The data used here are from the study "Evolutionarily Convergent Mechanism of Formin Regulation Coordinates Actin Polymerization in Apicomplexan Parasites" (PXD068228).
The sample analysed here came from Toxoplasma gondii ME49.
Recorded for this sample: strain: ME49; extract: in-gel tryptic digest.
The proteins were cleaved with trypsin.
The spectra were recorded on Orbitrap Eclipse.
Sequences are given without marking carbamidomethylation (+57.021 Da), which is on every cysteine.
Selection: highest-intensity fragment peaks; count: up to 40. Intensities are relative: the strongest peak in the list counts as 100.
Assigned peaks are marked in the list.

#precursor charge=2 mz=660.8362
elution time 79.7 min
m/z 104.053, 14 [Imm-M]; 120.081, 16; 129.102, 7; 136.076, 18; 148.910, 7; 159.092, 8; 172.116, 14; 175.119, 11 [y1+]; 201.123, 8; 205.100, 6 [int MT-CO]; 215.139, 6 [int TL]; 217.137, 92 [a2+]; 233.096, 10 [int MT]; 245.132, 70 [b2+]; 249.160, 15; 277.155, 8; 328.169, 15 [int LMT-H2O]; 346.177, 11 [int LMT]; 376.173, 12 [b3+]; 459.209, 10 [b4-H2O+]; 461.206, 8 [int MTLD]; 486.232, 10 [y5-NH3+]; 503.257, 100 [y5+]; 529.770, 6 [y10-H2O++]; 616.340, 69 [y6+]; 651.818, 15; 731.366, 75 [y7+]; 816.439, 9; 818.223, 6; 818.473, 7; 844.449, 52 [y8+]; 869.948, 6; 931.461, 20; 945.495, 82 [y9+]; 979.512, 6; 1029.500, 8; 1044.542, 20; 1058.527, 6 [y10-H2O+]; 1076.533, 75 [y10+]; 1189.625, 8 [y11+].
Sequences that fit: {"MLMTLDIPGSSR": "99%"}
Formula: C55H97N15O18S2; Precursor error: +0.1 ppm; Protein's organism: Toxoplasma gondii; Neutral mass: 1319.658 Da; Residues whose order the peaks leave open: P8-S11